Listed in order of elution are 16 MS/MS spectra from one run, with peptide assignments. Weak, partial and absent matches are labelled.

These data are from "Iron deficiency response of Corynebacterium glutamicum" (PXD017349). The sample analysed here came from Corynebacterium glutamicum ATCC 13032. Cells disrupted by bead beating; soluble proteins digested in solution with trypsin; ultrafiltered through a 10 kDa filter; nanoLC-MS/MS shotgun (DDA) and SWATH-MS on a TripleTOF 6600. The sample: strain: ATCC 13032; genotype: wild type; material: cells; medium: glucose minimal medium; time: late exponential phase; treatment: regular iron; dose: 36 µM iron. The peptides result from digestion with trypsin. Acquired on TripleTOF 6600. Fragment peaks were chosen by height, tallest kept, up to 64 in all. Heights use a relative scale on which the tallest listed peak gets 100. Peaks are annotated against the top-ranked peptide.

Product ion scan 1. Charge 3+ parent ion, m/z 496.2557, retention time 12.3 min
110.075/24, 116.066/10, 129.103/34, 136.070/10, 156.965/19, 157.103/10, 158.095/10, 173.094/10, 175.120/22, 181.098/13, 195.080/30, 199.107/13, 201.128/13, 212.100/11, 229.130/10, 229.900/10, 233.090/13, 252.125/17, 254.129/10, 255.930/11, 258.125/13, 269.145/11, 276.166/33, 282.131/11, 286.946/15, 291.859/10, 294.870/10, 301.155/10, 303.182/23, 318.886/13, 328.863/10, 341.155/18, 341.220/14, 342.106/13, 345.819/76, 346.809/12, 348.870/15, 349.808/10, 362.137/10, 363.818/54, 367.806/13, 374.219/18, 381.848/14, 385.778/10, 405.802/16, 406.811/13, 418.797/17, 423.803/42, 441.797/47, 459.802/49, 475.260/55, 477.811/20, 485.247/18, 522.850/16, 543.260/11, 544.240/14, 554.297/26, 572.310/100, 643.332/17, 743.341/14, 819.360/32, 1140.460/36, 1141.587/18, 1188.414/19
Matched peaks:
y6	572.31
y5	475.26
y6-H2O	554.30
y3	303.18
y1	175.12
y4	374.22
a2	201.13
y1-NH3	158.10
int(TAGA)	301.16
y2-NH3	229.13
Assignment: VEKAEADATPTAGAR
How sure: 90%

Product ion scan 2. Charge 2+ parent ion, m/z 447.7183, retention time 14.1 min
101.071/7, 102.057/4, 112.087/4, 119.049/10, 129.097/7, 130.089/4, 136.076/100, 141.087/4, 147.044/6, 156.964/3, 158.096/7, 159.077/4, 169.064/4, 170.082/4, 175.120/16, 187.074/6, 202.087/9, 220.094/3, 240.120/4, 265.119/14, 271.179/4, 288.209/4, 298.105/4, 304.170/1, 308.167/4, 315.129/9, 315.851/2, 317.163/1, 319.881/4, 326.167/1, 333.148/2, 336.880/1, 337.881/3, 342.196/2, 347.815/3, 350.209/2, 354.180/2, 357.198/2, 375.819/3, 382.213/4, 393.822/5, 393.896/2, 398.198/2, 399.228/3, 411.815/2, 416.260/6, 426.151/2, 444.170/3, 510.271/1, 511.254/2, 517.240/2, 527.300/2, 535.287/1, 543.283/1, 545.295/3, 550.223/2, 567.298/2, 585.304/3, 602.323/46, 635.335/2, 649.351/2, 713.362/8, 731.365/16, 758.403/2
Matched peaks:
imm Y	136.08
y5	602.32
y6	731.37
y1	175.12
a2	265.12
int(GEQ)	315.13
imm Q	101.07
y3	416.26
y2-NH3	271.18
imm R-NH3	112.09
int(EGEQ)	444.17
Assignment: YEGEQIR
How sure: 99%

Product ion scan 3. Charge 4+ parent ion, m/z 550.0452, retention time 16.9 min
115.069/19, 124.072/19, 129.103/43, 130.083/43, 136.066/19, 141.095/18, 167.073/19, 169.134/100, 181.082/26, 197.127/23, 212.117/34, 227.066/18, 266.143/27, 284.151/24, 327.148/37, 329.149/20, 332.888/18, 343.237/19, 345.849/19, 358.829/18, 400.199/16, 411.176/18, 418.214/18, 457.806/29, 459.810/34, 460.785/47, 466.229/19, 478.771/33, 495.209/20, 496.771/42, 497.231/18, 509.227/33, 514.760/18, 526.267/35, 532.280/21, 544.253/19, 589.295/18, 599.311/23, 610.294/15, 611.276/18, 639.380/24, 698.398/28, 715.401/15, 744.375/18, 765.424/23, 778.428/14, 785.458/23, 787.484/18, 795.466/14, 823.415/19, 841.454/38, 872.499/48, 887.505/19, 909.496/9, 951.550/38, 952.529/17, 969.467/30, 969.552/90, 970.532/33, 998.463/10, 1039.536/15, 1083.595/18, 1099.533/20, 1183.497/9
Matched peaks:
y9	969.55
y8	872.50
y1-H2O	129.10
b8	841.45
y9-H2O	951.55
y7	785.46
b8-H2O	823.42
y3	343.24
b7	744.38
y10	1083.60
y9-NH3	952.53
Assignment: VTKNETAPVSSNPSANRTPVK
How sure: 90%

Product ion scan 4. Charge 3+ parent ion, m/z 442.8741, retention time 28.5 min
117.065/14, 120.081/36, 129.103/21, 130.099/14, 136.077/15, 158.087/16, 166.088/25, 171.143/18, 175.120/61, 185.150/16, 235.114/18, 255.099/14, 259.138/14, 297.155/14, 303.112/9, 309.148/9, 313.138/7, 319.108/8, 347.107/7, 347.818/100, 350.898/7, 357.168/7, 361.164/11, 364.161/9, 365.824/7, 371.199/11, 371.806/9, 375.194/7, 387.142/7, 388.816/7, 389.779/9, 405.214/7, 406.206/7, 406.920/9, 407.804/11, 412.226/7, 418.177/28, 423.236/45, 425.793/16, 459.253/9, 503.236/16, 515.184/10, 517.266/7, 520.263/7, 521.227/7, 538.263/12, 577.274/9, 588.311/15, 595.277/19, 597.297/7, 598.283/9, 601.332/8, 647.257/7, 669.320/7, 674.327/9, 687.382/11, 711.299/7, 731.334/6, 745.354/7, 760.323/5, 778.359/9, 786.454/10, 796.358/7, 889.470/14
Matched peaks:
y1	175.12
y3	423.24
imm F	120.08
b4	418.18
y5	595.28
b3-CH4SO	297.16
y2-NH3	259.14
y4	538.26
y7-H2O 2+	361.16
y5-H2O	577.27
y8-H2O	778.36
int(M[Oxidation]NG)	319.11
y3-NH3	406.21
y8	796.36
Assignment: VM[Oxidation]NGIGGSGDFTR
How sure: 99%

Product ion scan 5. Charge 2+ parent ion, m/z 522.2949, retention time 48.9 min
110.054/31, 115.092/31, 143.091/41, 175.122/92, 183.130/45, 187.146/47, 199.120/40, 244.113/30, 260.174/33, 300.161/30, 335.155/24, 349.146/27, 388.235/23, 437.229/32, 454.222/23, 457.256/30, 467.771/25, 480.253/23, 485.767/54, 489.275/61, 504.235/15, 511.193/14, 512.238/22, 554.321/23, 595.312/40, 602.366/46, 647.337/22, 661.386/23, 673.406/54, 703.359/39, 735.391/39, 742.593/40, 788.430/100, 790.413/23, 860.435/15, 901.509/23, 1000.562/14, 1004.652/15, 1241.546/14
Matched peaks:
y8	788.43
y1	175.12
y5	489.28
y7	673.41
y6	602.37
y4	388.24
y9	901.51
Assignment: AALDALTAAAR
How sure: 99%

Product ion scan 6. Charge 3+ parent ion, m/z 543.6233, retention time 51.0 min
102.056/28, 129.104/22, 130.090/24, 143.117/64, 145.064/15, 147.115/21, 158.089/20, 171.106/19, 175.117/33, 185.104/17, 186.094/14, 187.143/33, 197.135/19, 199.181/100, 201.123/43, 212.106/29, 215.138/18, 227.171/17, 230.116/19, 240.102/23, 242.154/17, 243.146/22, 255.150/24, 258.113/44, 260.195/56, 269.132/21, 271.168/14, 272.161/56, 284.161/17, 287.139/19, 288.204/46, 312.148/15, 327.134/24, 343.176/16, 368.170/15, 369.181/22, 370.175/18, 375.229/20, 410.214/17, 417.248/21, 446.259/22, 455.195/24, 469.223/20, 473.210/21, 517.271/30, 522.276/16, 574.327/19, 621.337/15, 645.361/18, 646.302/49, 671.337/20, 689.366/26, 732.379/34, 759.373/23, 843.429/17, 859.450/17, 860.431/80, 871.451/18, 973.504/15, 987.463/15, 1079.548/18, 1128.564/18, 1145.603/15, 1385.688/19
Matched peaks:
a2	199.18
y2	288.20
y1	175.12
imm E	102.06
y3	417.25
y1-NH3	158.09
b12 2+	671.34
y12-NH3	1385.69
y7-NH3	871.45
y10-NH3	1128.56
y10	1145.60
Assignment: LIQEAGESLRDELR
How sure: 90%

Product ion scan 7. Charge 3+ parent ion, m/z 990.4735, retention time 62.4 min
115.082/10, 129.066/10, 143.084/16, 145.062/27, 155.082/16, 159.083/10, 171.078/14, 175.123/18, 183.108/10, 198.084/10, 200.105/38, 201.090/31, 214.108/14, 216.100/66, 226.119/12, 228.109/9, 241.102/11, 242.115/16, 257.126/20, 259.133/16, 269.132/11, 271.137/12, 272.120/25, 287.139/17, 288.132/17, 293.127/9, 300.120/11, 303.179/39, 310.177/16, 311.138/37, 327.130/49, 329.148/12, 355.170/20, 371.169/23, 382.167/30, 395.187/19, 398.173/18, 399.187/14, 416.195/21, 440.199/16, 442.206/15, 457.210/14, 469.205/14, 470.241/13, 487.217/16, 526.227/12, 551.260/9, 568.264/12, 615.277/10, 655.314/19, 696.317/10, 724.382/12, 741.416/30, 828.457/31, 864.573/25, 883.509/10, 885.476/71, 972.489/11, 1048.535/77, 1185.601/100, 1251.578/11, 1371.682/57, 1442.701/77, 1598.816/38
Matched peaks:
y10	1185.60
y12	1442.70
y9	1048.54
y8	885.48
b3	216.10
y11	1371.68
y2	303.18
int(AQ)	200.11
y14	1598.82
int(EAQ-H2O)	311.14
y7	828.46
y6	741.42
b2	145.06
int(AQG)	257.13
int(AWH)	395.19
b5-H2O	398.17
b4	287.14
b6	487.22
int(GSP)	242.12
b6-H2O	469.21
int(EAQ)	329.15
int(GA)	129.07
b3-H2O	198.08
b7	615.28
Assignment: SGAAEAQGAAAQAGTEGVAWHYGSPLVEQR
How sure: 90%

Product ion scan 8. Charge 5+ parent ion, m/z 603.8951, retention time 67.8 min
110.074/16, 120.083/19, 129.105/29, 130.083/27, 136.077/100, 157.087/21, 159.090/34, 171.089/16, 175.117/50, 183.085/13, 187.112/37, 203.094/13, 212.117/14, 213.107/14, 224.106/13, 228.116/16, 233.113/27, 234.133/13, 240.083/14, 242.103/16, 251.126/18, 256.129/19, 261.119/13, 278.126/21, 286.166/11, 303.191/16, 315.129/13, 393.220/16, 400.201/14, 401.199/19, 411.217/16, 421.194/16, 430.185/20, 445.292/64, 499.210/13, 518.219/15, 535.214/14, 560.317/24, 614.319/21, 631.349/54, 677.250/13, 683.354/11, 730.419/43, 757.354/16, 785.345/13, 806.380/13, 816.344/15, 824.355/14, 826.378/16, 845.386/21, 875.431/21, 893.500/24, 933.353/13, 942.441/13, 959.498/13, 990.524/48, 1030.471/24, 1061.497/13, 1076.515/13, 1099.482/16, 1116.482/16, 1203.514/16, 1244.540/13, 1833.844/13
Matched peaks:
imm Y	136.08
y4	445.29
y6	631.35
y1	175.12
y9	990.52
y7	730.42
imm W	159.09
y5	560.32
y8	893.50
y6-NH3	614.32
b5-H2O	430.19
b3-H2O	256.13
Assignment: TTASSSALYNWAEAREEASPYVADAAKR
How sure: 90%

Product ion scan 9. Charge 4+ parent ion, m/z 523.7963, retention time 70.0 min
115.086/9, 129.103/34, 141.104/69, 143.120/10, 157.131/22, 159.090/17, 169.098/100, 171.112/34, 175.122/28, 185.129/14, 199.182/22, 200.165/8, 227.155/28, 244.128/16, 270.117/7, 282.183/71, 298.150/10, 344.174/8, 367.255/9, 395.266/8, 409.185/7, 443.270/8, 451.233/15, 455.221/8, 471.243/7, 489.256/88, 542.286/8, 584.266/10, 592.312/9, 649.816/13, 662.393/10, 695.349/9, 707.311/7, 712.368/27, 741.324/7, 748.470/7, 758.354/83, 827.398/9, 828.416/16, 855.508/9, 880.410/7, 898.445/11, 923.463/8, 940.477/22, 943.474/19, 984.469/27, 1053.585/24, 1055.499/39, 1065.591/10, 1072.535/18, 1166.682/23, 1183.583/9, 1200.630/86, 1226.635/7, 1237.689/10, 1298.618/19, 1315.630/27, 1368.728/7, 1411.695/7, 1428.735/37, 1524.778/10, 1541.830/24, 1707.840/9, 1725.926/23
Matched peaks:
int(PA)	169.10
y3	489.26
y10	1200.63
y6	758.35
int(PAL)	282.18
y9-NH3	1055.50
y12	1428.74
b2	171.11
y1	175.12
y8-NH3	984.47
y11	1315.63
y13	1541.83
y15	1725.93
y11-NH3	1298.62
y9	1072.54
imm W	159.09
int(DK)	244.13
int(AL)	185.13
y11-NH3 2+	649.82
a2	143.12
y13-NH3	1524.78
y10-NH3 2+	592.31
y10-NH3	1183.58
y2-NH3	344.17
int(PALI)	395.27
int(KASR)	443.27
y12-NH3	1411.70
y3-H2O	471.24
y6-NH3	741.32
Assignment: LGVPALIIDKASRPGDQWR
How sure: 99%

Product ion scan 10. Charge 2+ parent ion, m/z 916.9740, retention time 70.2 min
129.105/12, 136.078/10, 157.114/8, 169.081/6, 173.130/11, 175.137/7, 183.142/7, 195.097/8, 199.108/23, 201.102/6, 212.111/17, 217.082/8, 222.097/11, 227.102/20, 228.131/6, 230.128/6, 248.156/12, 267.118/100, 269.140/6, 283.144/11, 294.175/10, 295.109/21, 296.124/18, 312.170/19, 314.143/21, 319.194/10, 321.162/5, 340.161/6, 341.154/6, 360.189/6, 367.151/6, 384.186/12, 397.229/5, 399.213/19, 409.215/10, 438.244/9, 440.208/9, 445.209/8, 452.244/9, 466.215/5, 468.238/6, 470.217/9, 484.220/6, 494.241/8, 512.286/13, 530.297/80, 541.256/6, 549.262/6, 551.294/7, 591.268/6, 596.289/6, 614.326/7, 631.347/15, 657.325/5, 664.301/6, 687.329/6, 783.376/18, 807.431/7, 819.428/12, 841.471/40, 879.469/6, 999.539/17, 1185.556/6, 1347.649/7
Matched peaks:
y8	841.47
b2	295.11
int(PE)	227.10
y10	999.54
y2	248.16
int(TPNA)	384.19
y3	319.19
int(ES)	217.08
Assignment: MYIPESIGTPLTPNATK
How sure: 90%

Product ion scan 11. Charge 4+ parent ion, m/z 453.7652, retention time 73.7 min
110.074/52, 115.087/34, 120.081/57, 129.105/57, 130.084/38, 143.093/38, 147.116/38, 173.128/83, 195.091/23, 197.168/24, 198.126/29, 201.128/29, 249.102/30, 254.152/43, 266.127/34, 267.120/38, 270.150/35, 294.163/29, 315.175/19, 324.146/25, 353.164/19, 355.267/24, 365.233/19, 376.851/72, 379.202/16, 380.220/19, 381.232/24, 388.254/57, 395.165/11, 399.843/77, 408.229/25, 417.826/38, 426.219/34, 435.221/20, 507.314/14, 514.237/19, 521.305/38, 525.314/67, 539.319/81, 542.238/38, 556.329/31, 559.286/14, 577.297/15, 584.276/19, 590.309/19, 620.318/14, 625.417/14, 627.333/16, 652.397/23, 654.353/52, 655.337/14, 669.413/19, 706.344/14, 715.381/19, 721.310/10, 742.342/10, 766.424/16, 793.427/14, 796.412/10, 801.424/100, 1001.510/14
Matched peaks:
y7	801.42
b5-NH3	539.32
y5	525.31
y4	388.25
imm F	120.08
y6	654.35
imm H	110.07
y1-NH3	130.08
b3	355.27
b6-NH3	652.40
int(EHGA)	395.17
Assignment: KILSNLAASLFEHGAIK
How sure: 90%

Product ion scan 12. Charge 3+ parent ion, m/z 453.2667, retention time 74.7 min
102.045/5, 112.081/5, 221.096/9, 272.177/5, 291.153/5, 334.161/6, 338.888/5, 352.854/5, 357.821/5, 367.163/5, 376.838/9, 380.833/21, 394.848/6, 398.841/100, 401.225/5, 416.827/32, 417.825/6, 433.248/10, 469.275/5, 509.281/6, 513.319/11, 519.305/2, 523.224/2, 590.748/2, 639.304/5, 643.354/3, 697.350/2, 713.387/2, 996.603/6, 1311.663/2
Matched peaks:
y5	513.32
b2	221.10
y2	272.18
y7	713.39
Assignment: YGIIVVAEGALPR
How sure: 90%

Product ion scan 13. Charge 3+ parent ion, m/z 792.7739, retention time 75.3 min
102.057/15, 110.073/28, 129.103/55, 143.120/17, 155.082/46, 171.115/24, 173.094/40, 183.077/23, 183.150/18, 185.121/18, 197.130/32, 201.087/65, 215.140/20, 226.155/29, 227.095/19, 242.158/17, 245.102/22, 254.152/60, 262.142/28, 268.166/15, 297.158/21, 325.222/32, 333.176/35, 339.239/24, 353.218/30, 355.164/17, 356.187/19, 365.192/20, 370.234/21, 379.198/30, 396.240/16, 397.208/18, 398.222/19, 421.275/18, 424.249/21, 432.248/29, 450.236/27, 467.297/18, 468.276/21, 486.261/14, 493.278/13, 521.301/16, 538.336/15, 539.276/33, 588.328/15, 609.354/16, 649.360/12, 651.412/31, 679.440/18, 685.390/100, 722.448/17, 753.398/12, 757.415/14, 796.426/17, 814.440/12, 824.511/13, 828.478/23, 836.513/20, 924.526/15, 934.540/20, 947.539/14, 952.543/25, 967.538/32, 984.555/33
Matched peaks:
y7	685.39
b2	201.09
int(PGV)	254.15
y1-H2O	129.10
a2	173.09
y3	333.18
y10	984.56
int(PGVV)	353.22
y4	432.25
y2	262.14
b9	952.54
int(PLK)	339.24
b2-H2O	183.08
b9-H2O	934.54
int(PLKQ)	467.30
b4-H2O	397.21
y8-H2O	796.43
a1	102.06
y6	588.33
b5	486.26
y8	814.44
Assignment: EALTAPLKQIAANAGLEPGVVADK
How sure: 90%

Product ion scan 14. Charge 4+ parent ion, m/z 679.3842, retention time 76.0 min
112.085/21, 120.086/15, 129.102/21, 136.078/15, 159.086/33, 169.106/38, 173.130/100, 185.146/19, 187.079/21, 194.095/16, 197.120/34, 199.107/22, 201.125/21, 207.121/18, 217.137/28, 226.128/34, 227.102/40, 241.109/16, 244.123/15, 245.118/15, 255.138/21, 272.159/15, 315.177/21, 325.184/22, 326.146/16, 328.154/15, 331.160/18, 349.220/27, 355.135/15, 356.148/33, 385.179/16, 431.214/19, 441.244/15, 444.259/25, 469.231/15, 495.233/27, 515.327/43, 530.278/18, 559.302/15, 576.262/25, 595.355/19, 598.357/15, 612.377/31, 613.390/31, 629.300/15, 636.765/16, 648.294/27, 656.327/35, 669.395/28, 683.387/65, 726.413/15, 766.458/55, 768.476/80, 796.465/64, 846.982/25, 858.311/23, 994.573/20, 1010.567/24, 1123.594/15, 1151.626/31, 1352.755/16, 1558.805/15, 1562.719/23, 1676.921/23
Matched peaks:
a8	768.48
b7	683.39
b8	796.47
y8	766.46
y5	515.33
y6	612.38
b11	1151.63
y7	669.40
y16 2+	846.98
y10	1010.57
int(GPGL)	325.18
imm R-NH3	112.09
y6-NH3	595.36
int(LPEE)	469.23
Assignment: AVGRELGLPEEIVGRQPFPGPGLGIR
How sure: 90%

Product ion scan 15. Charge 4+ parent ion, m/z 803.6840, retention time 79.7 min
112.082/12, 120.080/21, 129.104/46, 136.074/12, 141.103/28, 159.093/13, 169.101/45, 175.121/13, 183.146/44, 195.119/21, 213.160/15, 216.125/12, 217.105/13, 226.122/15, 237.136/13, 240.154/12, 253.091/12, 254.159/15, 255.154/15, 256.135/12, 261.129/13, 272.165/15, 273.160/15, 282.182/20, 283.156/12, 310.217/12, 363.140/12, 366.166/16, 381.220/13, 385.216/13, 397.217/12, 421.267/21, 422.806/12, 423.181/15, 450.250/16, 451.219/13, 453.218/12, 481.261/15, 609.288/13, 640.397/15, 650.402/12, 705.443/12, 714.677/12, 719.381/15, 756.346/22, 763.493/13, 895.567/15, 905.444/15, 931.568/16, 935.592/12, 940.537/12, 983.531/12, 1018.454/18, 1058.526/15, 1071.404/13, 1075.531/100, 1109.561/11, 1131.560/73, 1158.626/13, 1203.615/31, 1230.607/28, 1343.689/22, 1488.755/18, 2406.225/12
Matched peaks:
y12	1075.53
y13	1203.62
a2	141.10
imm F	120.08
b3	282.18
y4	450.25
y1	175.12
Assignment: APLVLLDRENQFDIVATLKGGGPTGQAGAFR
How sure: 60%

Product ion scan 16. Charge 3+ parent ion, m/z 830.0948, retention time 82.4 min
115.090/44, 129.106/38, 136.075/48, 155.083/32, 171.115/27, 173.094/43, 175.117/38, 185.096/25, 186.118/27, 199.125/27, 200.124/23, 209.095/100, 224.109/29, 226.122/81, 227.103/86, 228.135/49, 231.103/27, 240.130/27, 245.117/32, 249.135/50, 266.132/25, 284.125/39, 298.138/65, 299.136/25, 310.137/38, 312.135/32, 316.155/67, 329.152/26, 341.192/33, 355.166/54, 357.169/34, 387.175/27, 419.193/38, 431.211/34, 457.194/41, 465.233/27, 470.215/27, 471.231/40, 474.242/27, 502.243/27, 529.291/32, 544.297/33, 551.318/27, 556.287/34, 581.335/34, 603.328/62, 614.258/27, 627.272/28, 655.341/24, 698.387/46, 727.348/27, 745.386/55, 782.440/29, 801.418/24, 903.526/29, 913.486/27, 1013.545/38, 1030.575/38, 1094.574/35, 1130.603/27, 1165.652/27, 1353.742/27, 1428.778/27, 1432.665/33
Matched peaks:
b2-H2O	227.10
b3	316.16
b3-H2O	298.14
y6	698.39
y9	1030.58
y9-NH3	1013.55
y5-NH3	544.30
b2	245.12
y13	1428.78
Assignment: [Acetyl]-TTAAPQEFTAAVVEKFGHDVTVK
How sure: 60%